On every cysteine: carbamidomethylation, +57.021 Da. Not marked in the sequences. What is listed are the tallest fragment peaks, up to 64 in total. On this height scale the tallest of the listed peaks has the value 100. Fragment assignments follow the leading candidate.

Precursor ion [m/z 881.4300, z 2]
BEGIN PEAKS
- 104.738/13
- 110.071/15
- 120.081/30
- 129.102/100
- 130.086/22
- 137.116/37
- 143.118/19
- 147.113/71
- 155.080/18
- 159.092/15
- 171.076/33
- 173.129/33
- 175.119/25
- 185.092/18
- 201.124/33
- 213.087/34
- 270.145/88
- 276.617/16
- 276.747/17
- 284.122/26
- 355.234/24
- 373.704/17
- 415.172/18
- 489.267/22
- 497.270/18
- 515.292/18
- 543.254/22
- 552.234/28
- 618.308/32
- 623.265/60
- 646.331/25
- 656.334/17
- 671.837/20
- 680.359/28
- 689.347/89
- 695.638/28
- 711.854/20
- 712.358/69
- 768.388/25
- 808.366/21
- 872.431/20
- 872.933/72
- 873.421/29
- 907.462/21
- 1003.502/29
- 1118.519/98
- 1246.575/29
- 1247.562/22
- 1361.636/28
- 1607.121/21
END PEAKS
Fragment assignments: 129.102 = y1-H2O, 130.086 = y1-NH3, 147.113 = y1, 173.129 = a2, 201.124 = b2, 270.145 = b3-H2O, 489.267 = y4, 497.270 = b5-H2O, 618.308 = y5, 689.347 = y6, 872.431 = precursor-H2O++, 1003.502 = y9, 1118.519 = y10, 1247.562 = y11, 1361.636 = y12
Proposed sequence: LSSLNQ(deam)DNSLAEDNLK
Confidence: uncertain
Next best: LSSLN(deam)QDNSLAEDNLK (uncertain)

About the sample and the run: The sample was prepared from Homo sapiens. Conditions of this sample: material: formalin-fixed paraffin-embedded tumor tissue; clinical group: diffuse large B-cell lymphoma; mixed: patient tumor and super-SILAC cell line standard; extract: tryptic peptides, strong anion exchange fractionation. The protease here was trypsin. Fragmentation was carried out by HCD.